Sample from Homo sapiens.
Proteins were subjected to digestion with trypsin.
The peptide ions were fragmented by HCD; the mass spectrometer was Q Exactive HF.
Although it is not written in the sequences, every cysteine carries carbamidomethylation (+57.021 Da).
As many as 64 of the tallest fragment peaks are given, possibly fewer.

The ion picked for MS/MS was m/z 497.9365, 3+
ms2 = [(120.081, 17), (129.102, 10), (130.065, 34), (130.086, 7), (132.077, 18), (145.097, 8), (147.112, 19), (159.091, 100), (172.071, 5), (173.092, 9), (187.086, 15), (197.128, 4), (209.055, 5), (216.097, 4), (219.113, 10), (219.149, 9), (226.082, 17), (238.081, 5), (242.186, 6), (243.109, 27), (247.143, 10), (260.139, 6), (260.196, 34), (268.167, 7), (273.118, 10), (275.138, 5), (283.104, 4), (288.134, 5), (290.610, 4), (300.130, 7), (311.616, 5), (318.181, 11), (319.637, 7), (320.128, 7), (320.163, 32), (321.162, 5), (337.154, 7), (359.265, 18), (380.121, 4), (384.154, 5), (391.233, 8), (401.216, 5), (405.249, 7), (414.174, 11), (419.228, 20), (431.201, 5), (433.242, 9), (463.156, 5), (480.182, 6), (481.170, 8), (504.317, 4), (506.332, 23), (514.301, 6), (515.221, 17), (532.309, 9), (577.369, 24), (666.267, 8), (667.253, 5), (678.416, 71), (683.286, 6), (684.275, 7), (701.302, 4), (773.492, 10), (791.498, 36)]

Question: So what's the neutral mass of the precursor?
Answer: 1490.788 Da, obtained as 3 × (m/z − 1.00728).

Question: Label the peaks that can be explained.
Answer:
F immonium: 120.081
y1-H2O: 129.102
y1-NH3: 130.086
int(TA-CO): 145.097
y1: 147.112
W immonium: 159.091
int(GN): 172.071
int(TA): 173.092
int(NT): 216.097
int(AF): 219.113
int(FV-CO): 219.149
b2-NH3: 226.082
y2-H2O: 242.186
b2: 243.109
int(FV): 247.143
int(TW-CO): 260.139
y2: 260.196
int(GNT): 273.118
b3-NH3: 283.104
int(TW): 288.134
b3: 300.130
int(AFV): 318.181
y3: 359.265
int(TWL): 401.216
b4: 414.174
int(TAFV): 419.228
int(LTAF): 433.242
y4: 506.332
b5: 515.221
y5: 577.369
y6: 678.416
b6-H2O: 683.286
b6-NH3: 684.275
b6: 701.302
y7-H2O: 773.492
y7: 791.498

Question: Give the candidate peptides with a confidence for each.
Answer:
  NQGNTWLTAFVLK (confident)

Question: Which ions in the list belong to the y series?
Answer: y1, y2, y3, y4, y5, y6 and y7.